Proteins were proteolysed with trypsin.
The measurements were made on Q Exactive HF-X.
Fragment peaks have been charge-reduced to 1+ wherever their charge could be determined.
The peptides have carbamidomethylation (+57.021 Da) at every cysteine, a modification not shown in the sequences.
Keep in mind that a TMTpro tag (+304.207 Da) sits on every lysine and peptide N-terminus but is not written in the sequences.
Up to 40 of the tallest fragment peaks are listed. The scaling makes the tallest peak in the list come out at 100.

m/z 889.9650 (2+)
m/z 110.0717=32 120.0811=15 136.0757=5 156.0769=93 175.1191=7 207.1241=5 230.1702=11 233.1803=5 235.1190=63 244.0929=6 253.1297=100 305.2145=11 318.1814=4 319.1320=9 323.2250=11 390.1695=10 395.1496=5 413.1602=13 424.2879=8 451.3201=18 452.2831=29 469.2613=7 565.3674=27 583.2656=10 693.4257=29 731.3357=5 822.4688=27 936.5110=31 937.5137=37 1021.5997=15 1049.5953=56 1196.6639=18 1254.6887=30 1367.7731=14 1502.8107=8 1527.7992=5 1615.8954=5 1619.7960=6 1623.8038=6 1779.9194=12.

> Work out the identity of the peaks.
110.0717 = immonium H, 120.0811 = immonium F, 156.0769 = y1, 235.1190 = y2-18, 244.0929 = internal EN, 253.1297 = y2, 305.2145 = intact tag, 318.1814 = internal IFG, 395.1496 = y3-18, 413.1602 = y3, 424.2879 = a1, 452.2831 = b1, 565.3674 = b2, 583.2656 = y5, 693.4257 = b3, 822.4688 = b4, 936.5110 = b5, 1021.5997 = a6, 1049.5953 = b6, 1196.6639 = b7

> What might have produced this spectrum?
FLQENIFGLCPH, probability 99%

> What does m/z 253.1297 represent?
The identity of the m/z 253.1297 peak is y2: the last 2 residues (PH), charge 1+.